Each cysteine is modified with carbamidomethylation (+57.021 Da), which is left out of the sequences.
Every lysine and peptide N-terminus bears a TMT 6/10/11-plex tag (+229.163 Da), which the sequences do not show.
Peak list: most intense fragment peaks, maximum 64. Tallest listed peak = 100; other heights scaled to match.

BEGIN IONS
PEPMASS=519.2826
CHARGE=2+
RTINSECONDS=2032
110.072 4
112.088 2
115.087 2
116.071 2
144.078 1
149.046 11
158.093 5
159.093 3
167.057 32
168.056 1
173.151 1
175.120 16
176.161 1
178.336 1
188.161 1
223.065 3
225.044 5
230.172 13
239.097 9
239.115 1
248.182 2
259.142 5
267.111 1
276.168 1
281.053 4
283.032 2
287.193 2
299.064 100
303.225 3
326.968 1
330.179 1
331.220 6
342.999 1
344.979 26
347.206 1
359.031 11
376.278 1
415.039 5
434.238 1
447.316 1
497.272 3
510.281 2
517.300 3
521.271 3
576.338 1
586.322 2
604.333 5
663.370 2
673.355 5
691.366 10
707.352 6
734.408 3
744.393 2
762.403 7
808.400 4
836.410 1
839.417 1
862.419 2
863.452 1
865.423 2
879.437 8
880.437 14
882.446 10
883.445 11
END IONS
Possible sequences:
- TWSSATR: 99%
Modified residues: only the fixed ones
Formula: C42[13C]4H73N12[15N]O14
Theoretical neutral mass: 1036.5504 Da
Precursor error: +0.2 ppm
Intensity explained: 28%
Backbone bonds with an ion: 6 of 6
From protein: Reelin (RELN, P78509)
Protein's organism: Homo sapiens
Neutral mass: 1036.551 Da
Order taken from the database: none
Fragment ions: y_1 at 175.120, intact tag at 230.172, b_4 at 691.366, b_5 at 762.403, y_6 at 707.352, b_1 at 331.220, y_1-NH3 at 158.093, b_3 at 604.333, y_2-NH3 at 259.142, b_4-H2O at 673.355, immonium W at 159.093, a_5 at 734.408, b_2 at 517.300, y_5 at 521.271, a_1 at 303.225, p-H2O²⁺ at 510.281, immonium R-NH3 at 112.088, b_3-H2O at 586.322, a_4 at 663.370, b_5-H2O at 744.393, y_4 at 434.238, y_2 at 276.168, y_3 at 347.206, y_3-NH3 at 330.179, a_3 at 576.338, b_6 at 863.452

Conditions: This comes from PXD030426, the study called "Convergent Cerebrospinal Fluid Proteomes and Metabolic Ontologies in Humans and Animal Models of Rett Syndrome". Species listed for the study: Homo sapiens and Rattus norvegicus. Proteolysis: trypsin. Instrument: Orbitrap Fusion Lumos; fragmentation: HCD.